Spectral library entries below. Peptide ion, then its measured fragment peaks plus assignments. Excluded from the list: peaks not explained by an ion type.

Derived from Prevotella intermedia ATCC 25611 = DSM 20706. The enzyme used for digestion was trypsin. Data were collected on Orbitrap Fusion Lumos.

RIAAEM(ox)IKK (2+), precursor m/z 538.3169
84.081 / 1771 [Imm-K-NH3]
86.097 / 1184 [Imm-L/I]
129.103 / 8925 [y1-H2O+]
130.087 / 961 [y1-NH3+]
147.113 / 2076 [y1+]
257.197 / 292 [y2-H2O+]
275.210 / 1084 [y2+]
344.678 / 710 [b6++]
388.296 / 221 [y3+]
412.266 / 246 [b4+]
506.323 / 9999 [parent-CH4SO++]
513.317 / 238 [a5+]
529.316 / 1011 [parent-H2O++]
541.314 / 1199 [b5+]
624.352 / 612 [b6-CH4SO+]
688.351 / 1335 [b6+]
737.437 / 1361 [b7-CH4SO+]
773.439 / 1733 [a7+]
801.436 / 2080 [b7+]
865.531 / 1209 [b8-CH4SO+]
902.511 / 304 [y8-NH3+]
929.528 / 812 [b8+]
Assignment confidence: 0.99

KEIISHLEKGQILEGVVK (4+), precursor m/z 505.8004
110.071 / 3742 [Imm-H]
129.102 / 9999 [y1-H2O+]
130.086 / 4139 [y1-NH3+]
147.112 / 6618 [y1+]
240.134 / 1678 [b2-H2O+]
241.118 / 1002 [b2-NH3+]
246.181 / 3421 [y2+]
286.140 / 1389 [internal-EGV]
371.228 / 1156 [b3+]
399.224 / 1159 [internal-LEGV]
402.271 / 2220 [y4+]
497.291 / 1901 [b13+++]
501.544 / 3054 [parent-NH3++++]
501.795 / 5295 [parent-NH3++++ 13C]
513.301 / 1416 [y5-H2O+]
531.313 / 5774 [y5+]
535.833 / 1212 [y10++]
550.657 / 1181 [y15+++]
559.319 / 1267 [b15+++]
600.348 / 1517 [y11++]
623.843 / 1307 [b11-NH3++]
625.362 / 1696 [b17+++]
632.356 / 1828 [b11++]
644.397 / 4824 [y6+]
656.895 / 2636 [y12++]
757.480 / 1914 [y7+]
768.939 / 2036 [y14++]
825.490 / 988 [y15++]
942.561 / 1548 [y9+]
Assignment confidence: 0.99

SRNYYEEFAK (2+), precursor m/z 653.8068
102.055 / 1468 [Imm-E]
120.080 / 5009 [Imm-F]
129.102 / 6825 [y1-H2O+]
130.086 / 2212 [y1-NH3+]
136.075 / 2651 [Imm-Y]
147.113 / 5829 [y1+]
200.139 / 1247 [y2-H2O+]
218.150 / 4150 [y2+]
365.219 / 1853 [y3+]
471.701 / 788 [b7++]
494.260 / 905 [y4+]
645.295 / 956 [parent-NH3++]
684.311 / 839 [b5+]
813.352 / 2279 [b6+]
914.402 / 2164 [a7+]
942.396 / 9999 [b7+]
1061.470 / 1905 [a8+]
1089.464 / 3952 [b8+]
1132.508 / 3791 [a9+]
1160.501 / 2192 [b9+]
Assignment confidence: 0.99

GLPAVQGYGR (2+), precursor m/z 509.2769
86.096 / 8661 [Imm-L/I]
101.071 / 649 [Imm-Q]
136.075 / 2032 [Imm-Y]
141.102 / 4929 [internal-PA-CO]
143.118 / 6562 [a2+]
158.092 / 483 [y1-NH3+]
169.097 / 8822 [internal-PA]
171.113 / 1328 [b2+]
175.119 / 1442 [y1+]
228.134 / 499 [internal-VQ]
232.140 / 451 [y2+]
240.170 / 512 [a3+]
268.165 / 3095 [b3+]
339.203 / 595 [b4+]
395.203 / 737 [y3+]
396.224 / 873 [internal-PAVQ]
424.224 / 9999 [y8++]
452.225 / 5834 [y4+]
563.257 / 1601 [y5-NH3+]
580.283 / 7973 [y5+]
679.351 / 9706 [y6+]
733.363 / 432 [y7-NH3+]
750.388 / 7192 [y7+]
847.440 / 7299 [y8+]
Assignment confidence: 0.99

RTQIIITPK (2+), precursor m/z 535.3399
84.081 / 778 [Imm-K-NH3]
86.097 / 1572 [Imm-L/I]
101.108 / 373 [Imm-K]
129.103 / 1653 [y1-H2O+]
130.087 / 424 [y1-NH3+]
147.114 / 1835 [y1+]
199.109 / 169 [internal-TP]
215.141 / 336 [internal-IT]
226.157 / 2126 [y2-H2O+]
227.140 / 176 [y2-NH3+]
244.167 / 9999 [y2+]
250.154 / 144 [b4++]
306.698 / 825 [b5++]
327.206 / 308 [y3-H2O+]
345.216 / 1612 [y3+]
363.240 / 261 [b6++]
386.219 / 237 [b3+]
404.759 / 165 [b7-H2O++]
413.764 / 673 [b7++]
458.298 / 168 [y4+]
471.308 / 271 [a4+]
499.303 / 1372 [b4+]
526.339 / 2170 [parent-H2O++]
584.394 / 509 [a5+]
595.361 / 256 [b5-NH3+]
612.388 / 3008 [b5+]
697.478 / 1385 [a6+]
708.447 / 244 [b6-NH3+]
725.473 / 3261 [b6+]
798.527 / 2619 [a7+]
808.511 / 1816 [b7-H2O+]
826.521 / 8168 [b7+]
Assignment confidence: 0.99

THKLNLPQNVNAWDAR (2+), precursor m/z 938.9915
110.071 / 402 [Imm-H]
175.118 / 593 [y1+]
211.119 / 482 [a2+]
228.135 / 274 [internal-LN]
239.114 / 4025 [b2+]
242.186 / 252 [internal-KL]
246.156 / 4074 [y2+]
266.160 / 646 [internal-HK]
349.197 / 235 [b3-H2O+]
356.229 / 403 [internal-KLN]
361.182 / 357 [y3+]
367.209 / 1509 [b3+]
462.282 / 682 [b4-H2O+]
469.312 / 710 [internal-KLNL]
480.293 / 1429 [b4+]
594.335 / 1417 [b5+]
679.422 / 416 [a6+]
689.407 / 529 [b6-H2O+]
690.387 / 376 [b6-NH3+]
707.419 / 2077 [b6+]
732.342 / 414 [y6+]
819.938 / 734 [y14++]
820.440 / 897 [y14++ 13C]
831.414 / 351 [y7+]
930.473 / 280 [parent-NH3++]
930.977 / 457 [parent-NH3++ 13C]
945.449 / 303 [y8+]
1152.556 / 278 [y10-H2O+]
1153.539 / 478 [y10-NH3+]
1170.563 / 9999 [y10+]
1283.647 / 1916 [y11+]
1397.687 / 3672 [y12+]
1493.750 / 311 [y13-NH3+]
1510.771 / 3215 [y13+]
1621.842 / 321 [y14-NH3+]
1631.812 / 396 [b14+]
1638.857 / 907 [y14+]
Assignment confidence: 0.99